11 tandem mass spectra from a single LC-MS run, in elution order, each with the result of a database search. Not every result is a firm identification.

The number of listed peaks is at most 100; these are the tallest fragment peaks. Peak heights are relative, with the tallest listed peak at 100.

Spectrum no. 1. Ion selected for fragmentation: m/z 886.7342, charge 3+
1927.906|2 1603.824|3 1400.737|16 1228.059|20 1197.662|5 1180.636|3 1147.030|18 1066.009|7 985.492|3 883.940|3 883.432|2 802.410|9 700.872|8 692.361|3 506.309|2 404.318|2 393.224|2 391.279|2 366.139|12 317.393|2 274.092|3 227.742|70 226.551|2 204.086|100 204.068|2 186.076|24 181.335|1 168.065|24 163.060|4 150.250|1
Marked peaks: y6 692.361, b4 393.224, b5 506.309, HexNAc-2H2O oxonium 168.065, HexNAc-H2O oxonium 186.076, HexNAc oxonium 204.086, HexHexNAc oxonium 366.139, Y1^2 700.872, Y2^2 802.410, Y3^2 883.432, Y0 1197.662, Y1 1400.737, Y2 1603.824, Y4 1927.906, Y3^2 iso1 883.940
Peptide: VGVHIN[Glycan:HexNAc4Hex4]TTQTK (90%)
Cleavages seen: 2 of 10

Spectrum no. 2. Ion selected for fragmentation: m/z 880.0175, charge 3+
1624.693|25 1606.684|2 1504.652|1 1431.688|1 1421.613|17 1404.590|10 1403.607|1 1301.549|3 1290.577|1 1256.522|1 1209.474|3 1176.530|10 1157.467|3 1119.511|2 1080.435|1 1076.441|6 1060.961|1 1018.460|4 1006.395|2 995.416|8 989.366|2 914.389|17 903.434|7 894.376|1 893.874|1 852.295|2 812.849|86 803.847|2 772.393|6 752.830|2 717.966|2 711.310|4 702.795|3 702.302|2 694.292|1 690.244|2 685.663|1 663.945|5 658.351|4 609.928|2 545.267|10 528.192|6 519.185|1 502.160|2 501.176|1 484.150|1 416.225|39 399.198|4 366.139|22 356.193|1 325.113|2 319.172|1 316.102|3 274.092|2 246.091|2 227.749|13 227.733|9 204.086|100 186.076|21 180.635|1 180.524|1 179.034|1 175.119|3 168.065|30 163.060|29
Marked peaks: y1 175.119, y3 319.172, y4 416.225, y5 545.267, y6 658.351, y7 772.393, y8 903.434, y9 1018.460, y10 1119.511, y11 1176.530, y12 1290.577, b2 246.091, b5 519.185, b9 1006.395, y4-NH3 399.198, b5-H2O 501.176, b5-NH3 502.160, b9-NH3 989.366, HexNAc-2H2O oxonium 168.065, HexNAc-H2O oxonium 186.076, HexNAc oxonium 204.086, HexHexNAc oxonium 366.139, Hex2HexNAc oxonium 528.192, Y2^3 609.928, Y3^3 663.945, Y0^2 711.310, Y4^3 717.966, Y1^2 812.849, Y2^2 914.389, Y3^2 995.416, Y4^2 1076.441, Y5^2 1157.467, Y0 1421.613, Y1 1624.693
Peptide: MN[Glycan:HexNAc2Hex5]GTDMNLEPGSR (90%)
Cleavages seen: 11 of 12

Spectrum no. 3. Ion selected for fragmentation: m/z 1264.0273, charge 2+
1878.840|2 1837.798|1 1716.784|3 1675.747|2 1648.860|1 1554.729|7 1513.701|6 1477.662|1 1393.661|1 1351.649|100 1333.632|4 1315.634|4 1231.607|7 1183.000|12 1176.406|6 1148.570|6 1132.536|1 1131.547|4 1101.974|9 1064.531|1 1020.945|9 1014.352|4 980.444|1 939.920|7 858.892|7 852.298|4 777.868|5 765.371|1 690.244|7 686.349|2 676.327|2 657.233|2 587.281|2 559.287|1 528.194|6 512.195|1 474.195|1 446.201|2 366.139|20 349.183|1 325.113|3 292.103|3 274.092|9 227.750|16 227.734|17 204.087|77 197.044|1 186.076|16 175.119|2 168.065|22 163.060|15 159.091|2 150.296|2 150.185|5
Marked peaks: y1 175.119, y3 349.183, b4 474.195, b5 587.281, b6 686.349, y4-NH3 446.201, a5 559.287, HexNAc-2H2O oxonium 168.065, HexNAc-H2O oxonium 186.076, HexNAc oxonium 204.087, HexHexNAc oxonium 366.139, Hex2HexNAc oxonium 528.194, Y1^2 676.327, Y2^2 777.868, Y3^2 858.892, Y4^2 939.920, Y5^2 1020.945, Y0 1148.570, Y1 1351.649, Y2 1554.729, Y3 1716.784, Y4 1878.840, imm(W) 159.091
Peptide: GTEWLVNSSR plus an N-glycan near 1378 Da; its composition is open (90%)

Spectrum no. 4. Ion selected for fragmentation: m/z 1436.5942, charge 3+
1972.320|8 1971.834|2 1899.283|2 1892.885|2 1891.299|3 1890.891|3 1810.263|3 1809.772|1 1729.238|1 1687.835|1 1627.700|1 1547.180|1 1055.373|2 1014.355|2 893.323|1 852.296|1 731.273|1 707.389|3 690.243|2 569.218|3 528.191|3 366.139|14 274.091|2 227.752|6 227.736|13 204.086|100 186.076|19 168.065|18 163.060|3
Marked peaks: -
Peptide: unidentified

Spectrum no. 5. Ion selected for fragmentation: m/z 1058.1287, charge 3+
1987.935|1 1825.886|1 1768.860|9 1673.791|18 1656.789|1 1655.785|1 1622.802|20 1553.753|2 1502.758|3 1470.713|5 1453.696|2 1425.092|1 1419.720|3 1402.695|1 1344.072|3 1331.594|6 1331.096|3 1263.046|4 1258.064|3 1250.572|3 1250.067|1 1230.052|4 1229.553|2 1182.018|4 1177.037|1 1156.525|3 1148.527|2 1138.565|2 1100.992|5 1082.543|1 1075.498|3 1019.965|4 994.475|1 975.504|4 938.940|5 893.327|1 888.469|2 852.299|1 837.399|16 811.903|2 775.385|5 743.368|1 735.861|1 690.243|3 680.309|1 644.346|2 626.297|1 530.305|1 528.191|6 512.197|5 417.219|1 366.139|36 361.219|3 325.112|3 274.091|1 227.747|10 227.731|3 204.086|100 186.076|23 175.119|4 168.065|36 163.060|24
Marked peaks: -
Peptide: no reliable match

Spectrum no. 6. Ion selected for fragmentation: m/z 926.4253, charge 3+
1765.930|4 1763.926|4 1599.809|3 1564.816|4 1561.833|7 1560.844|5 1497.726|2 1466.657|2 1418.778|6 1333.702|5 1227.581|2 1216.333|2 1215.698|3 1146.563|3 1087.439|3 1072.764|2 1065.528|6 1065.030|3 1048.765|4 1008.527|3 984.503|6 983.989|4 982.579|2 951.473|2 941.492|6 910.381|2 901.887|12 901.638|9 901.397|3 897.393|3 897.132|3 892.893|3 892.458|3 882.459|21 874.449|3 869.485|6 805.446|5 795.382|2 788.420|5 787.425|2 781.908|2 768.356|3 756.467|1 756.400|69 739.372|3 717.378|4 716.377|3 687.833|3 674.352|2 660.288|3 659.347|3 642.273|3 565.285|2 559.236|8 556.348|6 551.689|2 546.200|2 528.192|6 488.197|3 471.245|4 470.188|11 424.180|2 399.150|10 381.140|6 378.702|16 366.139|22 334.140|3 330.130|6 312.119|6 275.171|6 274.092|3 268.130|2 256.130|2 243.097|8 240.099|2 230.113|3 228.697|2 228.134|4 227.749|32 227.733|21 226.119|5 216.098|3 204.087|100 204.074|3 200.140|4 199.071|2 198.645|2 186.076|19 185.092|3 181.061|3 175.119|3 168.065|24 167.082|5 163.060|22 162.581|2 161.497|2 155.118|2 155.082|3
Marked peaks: y1 175.119, y6 659.347, y7 756.400, y7^2 378.702, y8 869.485, y12 1333.702, b2 228.134, b7 805.446, y7-NH3 739.372, b6-H2O 674.352, b7-NH3 788.420, a2 200.140, HexNAc-2H2O oxonium 168.065, HexNAc-H2O oxonium 186.076, HexNAc oxonium 204.087, HexHexNAc oxonium 366.139, Hex2HexNAc oxonium 528.192, Y1^2 882.459, Y3^2 1065.030, Y0 1560.844, Y1 1763.926, PS-H2O internal 167.082, PS internal 185.092, Y3^2 iso1 1065.528
Peptide: N[Glycan:HexNAc2Hex5]ISYTLLPPSSNVR (90%)
Cleavages seen: 5 of 13

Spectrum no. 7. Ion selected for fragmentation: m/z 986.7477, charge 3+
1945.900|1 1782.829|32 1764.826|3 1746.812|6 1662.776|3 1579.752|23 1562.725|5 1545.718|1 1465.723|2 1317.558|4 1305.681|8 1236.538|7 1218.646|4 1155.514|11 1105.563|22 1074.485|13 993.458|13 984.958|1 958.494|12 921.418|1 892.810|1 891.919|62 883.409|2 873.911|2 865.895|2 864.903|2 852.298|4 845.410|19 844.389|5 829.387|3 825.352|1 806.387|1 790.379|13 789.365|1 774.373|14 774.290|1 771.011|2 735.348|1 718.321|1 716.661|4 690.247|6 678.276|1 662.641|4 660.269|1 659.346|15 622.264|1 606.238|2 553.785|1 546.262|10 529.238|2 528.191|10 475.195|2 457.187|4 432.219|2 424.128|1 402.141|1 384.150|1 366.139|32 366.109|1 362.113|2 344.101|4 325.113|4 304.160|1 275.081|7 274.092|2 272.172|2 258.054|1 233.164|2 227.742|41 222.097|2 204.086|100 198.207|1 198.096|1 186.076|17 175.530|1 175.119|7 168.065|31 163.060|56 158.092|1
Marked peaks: y1 175.119, y2 304.160, y3 432.219, y4 546.262, y5 659.346, y6 774.373, y7 845.410, y8 958.494, y9 1105.563, y10 1218.646, y11 1305.681, b2 275.081, b3 362.113, b4 475.195, b5 622.264, b6 735.348, b7 806.387, b8 921.418, y1-NH3 158.092, y4-NH3 529.238, b2-NH3 258.054, b3-H2O 344.101, b4-H2O 457.187, b6-NH3 718.321, b7-NH3 789.365, HexNAc-2H2O oxonium 168.065, HexNAc-H2O oxonium 186.076, HexNAc oxonium 204.086, HexHexNAc oxonium 366.139, Hex2HexNAc oxonium 528.191, Y2^3 662.641, Y3^3 716.661, Y0^2 790.379, Y1^2 891.919, Y2^2 993.458, Y3^2 1074.485, Y4^2 1155.514, Y5^2 1236.538, Y0 1579.752, Y1 1782.829
Peptide: N[Glycan:HexNAc2Hex6]C[Carbamidomethyl]SIFLADINQER (90%)
Cleavages seen: 11 of 12

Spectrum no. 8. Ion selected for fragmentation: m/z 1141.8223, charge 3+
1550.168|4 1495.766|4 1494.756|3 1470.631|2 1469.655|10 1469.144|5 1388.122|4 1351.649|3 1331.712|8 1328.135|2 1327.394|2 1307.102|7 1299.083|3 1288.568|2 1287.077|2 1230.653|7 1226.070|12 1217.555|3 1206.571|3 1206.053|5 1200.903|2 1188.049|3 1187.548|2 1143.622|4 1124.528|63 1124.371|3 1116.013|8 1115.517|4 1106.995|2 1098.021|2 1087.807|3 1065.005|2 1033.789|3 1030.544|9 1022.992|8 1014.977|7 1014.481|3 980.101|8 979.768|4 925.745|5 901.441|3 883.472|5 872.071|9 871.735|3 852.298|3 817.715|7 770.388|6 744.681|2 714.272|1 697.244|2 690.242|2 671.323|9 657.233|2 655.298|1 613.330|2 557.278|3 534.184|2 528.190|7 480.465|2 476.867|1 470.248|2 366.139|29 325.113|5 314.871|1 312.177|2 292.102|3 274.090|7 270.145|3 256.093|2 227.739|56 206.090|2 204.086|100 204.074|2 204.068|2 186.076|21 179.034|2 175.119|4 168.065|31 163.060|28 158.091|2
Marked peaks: y1 175.119, y2 312.177, y4 470.248, y5 557.278, y6 671.323, y7 770.388, y8 883.472, y9 1030.544, y10 1143.622, y11 1230.653, y12 1331.712, y13 1494.756, b6 714.272, y1-NH3 158.091, b3-H2O 256.093, b5-NH3 534.184, b6-NH3 697.244, HexNAc-2H2O oxonium 168.065, HexNAc-H2O oxonium 186.076, HexNAc oxonium 204.086, HexHexNAc oxonium 366.139, Hex2HexNAc oxonium 528.190, Y2^3 817.715, Y3^3 871.735, Y4^3 925.745, Y5^3 979.768, Y0^2 1022.992, Y1^2 1124.528, Y2^2 1226.070, Y3^2 1307.102, Y4^2 1388.122, Y5^2 1469.144, Y3^3 iso1 872.071, Y5^3 iso1 980.101, Y5^2 iso1 1469.655, y13 iso1 1495.766
Peptide: DGTYNYTSLFLVNSSAHR, glycosylated (about 1378 Da of glycan, composition uncertain) (90%)

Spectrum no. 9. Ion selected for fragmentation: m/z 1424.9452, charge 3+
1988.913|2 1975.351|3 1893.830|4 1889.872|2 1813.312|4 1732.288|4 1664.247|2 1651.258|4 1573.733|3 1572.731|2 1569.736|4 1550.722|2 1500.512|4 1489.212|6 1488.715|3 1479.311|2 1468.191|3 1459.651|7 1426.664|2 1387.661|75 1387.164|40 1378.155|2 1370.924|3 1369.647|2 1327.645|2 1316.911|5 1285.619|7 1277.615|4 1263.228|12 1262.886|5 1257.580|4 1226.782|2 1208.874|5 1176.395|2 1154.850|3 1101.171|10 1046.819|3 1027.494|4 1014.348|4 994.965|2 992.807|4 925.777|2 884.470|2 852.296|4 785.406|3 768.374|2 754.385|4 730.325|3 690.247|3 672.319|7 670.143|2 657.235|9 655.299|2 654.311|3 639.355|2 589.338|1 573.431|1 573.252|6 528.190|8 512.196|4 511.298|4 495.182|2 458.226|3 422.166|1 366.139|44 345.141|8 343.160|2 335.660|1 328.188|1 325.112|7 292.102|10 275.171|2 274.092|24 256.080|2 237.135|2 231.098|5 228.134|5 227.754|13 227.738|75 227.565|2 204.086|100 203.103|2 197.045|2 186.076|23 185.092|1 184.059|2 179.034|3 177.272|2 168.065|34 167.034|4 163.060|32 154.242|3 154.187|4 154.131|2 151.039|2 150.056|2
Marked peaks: y2 275.171, y4 511.298, y5 639.355, y6 754.385, y8 1027.494, y10 1257.580, y12 1459.651, y12^2 730.325, y13 1572.731, b2 231.098, b3 345.141, b4 458.226, b5 573.252, b6 672.319, b7 785.406, b8 884.470, b6-H2O 654.311, b6-NH3 655.299, b7-NH3 768.374, a2 203.103, HexNAc-2H2O oxonium 168.065, HexNAc-H2O oxonium 186.076, HexNAc oxonium 204.086, HexHexNAc oxonium 366.139, Hex2HexNAc oxonium 528.190, Y2^3 992.807, Y3^3 1046.819, Y5^3 1154.850, Y0^2 1285.619, Y1^2 1387.164, Y3^2 1569.736, NL internal 228.134, HV internal 237.135, LDV internal 328.188, NLD internal 343.160, Y1^2 iso1 1387.661, y13 iso1 1573.733
Peptide: TENLDVIVNISDTESWDQHVQK carrying about 1703 Da of N-glycan of unsettled composition (90%)

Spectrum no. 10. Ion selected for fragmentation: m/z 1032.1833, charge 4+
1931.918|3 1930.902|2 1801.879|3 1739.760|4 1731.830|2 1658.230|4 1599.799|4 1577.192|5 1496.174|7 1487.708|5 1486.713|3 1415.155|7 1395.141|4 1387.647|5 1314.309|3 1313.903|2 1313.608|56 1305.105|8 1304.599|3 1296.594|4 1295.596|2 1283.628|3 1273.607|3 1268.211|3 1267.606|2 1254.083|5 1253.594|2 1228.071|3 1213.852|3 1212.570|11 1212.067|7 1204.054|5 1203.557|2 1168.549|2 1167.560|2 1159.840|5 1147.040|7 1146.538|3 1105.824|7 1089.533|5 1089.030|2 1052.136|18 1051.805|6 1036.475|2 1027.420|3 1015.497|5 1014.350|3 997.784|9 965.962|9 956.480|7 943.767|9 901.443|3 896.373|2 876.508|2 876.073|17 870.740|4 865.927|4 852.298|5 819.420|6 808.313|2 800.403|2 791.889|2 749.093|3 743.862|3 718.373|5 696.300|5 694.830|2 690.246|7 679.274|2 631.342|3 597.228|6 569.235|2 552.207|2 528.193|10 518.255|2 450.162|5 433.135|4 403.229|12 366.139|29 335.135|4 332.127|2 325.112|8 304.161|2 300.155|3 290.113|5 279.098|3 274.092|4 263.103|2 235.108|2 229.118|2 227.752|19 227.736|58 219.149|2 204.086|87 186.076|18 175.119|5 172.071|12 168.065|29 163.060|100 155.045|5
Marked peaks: y1 175.119, y2 304.161, y3 403.229, y4 518.255, y5 631.342, y6 718.373, y7 819.420, y8 956.480, y11 1283.628, b2 172.071, b3 335.135, b4 450.162, b5 597.228, b6 696.300, b8 896.373, b9 1027.420, b2-NH3 155.045, b4-NH3 433.135, b6-NH3 679.274, b7-NH3 808.313, a5 569.235, HexNAc-2H2O oxonium 168.065, HexNAc-H2O oxonium 186.076, HexNAc oxonium 204.086, HexHexNAc oxonium 366.139, Hex2HexNAc oxonium 528.193, Y1^3 876.073, Y2^3 943.767, Y3^3 997.784, Y4^3 1051.805, Y5^3 1105.824, Y0^2 1212.067, Y1^2 1313.608, Y2^2 1415.155, Y3^2 1496.174, Y4^2 1577.192, Y5^2 1658.230, VE internal 229.118, DF-CO internal 235.108, DF internal 263.103, YD internal 279.098, VEA internal 300.155, EAM internal 332.127, Y4^3 iso1 1052.136, Y0^2 iso1 1212.570
Peptide: GNYDFVEAMIVNN[Glycan:HexNAc2Hex8]HTSLDVER (90%)
Cleavages seen: 16 of 20

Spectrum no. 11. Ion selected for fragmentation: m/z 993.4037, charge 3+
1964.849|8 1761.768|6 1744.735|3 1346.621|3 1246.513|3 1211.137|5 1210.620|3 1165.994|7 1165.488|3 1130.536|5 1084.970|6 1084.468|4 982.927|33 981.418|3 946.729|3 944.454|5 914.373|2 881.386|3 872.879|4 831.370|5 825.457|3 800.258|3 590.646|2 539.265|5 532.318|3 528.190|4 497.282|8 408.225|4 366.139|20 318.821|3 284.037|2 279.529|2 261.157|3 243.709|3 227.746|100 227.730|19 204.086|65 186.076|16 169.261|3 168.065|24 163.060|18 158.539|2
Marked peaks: y2 261.157, y3 408.225, y4 539.265, y6 831.370, y7 944.454, y8 1130.536, HexNAc-2H2O oxonium 168.065, HexNAc-H2O oxonium 186.076, HexNAc oxonium 204.086, HexHexNAc oxonium 366.139, Hex2HexNAc oxonium 528.190, Y0^2 881.386, Y1^2 982.927, Y2^2 1084.468, Y3^2 1165.488, Y4^2 1246.513, Y0 1761.768, Y1 1964.849, Y2^2 iso1 1084.970, Y3^2 iso1 1165.994
Peptide: AC[Carbamidomethyl]N[Glycan:HexNAc2Hex5]ATNWIEYMFNK (90%)
Cleavages seen: 6 of 13

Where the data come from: Proteolytic enzyme: trypsin. Tandem mass spectra were obtained by HCD.